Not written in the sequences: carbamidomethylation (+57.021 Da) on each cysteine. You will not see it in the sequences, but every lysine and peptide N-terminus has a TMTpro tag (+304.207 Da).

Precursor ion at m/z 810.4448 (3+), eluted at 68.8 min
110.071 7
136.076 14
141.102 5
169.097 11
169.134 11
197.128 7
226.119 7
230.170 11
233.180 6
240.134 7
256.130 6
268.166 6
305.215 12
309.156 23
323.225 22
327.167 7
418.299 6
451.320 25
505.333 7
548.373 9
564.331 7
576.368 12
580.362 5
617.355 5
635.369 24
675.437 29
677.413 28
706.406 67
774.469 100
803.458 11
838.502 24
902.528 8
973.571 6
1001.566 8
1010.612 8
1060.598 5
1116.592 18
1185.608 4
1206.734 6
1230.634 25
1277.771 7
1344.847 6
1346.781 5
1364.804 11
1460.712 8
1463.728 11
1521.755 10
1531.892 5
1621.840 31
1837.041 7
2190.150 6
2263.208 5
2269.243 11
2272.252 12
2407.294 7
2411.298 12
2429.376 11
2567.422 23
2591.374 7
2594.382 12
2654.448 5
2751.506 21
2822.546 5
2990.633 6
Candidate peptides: {"SIAVYYDNPQTVPPEK": "99%"}
Precursor mass error: -0.4 ppm
Cleavages seen: 11 of 15
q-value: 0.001
Precursor neutral mass: 2428.313 Da
Ions assigned: 774.47 [y4+], 675.44 [b4+], 677.41 [y3+], 1230.63 [b8+], 451.32 [y1+], 838.50 [b5+], 309.16 [int PQT-H2O], 1116.59 [b7+], 136.08 [imm Y], 576.37 [b3+], 305.22 [intact tag], 548.37 [a3+], 1001.57 [b6+], 327.17 [int PQT], 505.33 [b2+], 973.57 [a6+], 580.36 [y2+]

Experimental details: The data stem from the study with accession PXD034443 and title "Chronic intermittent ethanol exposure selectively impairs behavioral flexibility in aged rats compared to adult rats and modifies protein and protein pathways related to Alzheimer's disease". Sample source (organism): Rattus norvegicus. Sample conditions: material: hippocampus; time: aged (70 weeks old at start); tmt mix: ethanol gavage and water gavage rats; fraction: 2. Enzyme used for proteolysis: trypsin. Instrument of acquisition: Q Exactive HF.